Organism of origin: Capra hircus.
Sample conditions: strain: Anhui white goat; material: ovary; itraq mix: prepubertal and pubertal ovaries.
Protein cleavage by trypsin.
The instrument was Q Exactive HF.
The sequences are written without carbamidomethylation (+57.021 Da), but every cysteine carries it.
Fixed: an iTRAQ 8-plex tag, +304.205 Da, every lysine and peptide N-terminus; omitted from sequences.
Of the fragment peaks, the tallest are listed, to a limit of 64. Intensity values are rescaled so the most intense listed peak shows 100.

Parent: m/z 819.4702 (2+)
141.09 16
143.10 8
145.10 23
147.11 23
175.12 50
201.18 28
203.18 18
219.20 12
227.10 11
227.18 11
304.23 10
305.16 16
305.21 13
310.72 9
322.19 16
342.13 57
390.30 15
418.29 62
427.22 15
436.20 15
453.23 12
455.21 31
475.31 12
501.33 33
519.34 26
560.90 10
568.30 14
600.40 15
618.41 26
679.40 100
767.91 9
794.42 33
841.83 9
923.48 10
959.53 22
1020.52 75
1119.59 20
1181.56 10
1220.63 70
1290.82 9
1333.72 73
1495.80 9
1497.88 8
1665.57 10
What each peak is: 175.12 y_1; 227.10 internal PE; 227.18 internal LL; 305.16 y_2-NH3; 305.21 cleaved tag; 322.19 y_2; 342.13 internal PED; 390.30 a_1; 418.29 b_1; 427.22 internal TVPE; 436.20 y_3-NH3; 453.23 y_3; 455.21 internal PEDL; 501.33 b_2-H2O; 519.34 b_2; 568.30 internal PEDLL; 600.40 b_3-H2O; 618.41 b_3; 679.40 y_5; 794.42 y_6; 923.48 y_7; 959.53 b_6; 1020.52 y_8; 1119.59 y_9; 1220.63 y_10
Proposed sequence: LTVPEDLLMFR (0.90)
Mods: only the fixed ones
Molecular formula: C68[13C]7H124N17[15N]O20S
Monoisotopic mass: 1636.9165 Da
Explained intensity: 72%
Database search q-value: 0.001
Precursor neutral mass: 1636.926 Da
Order taken from the database: none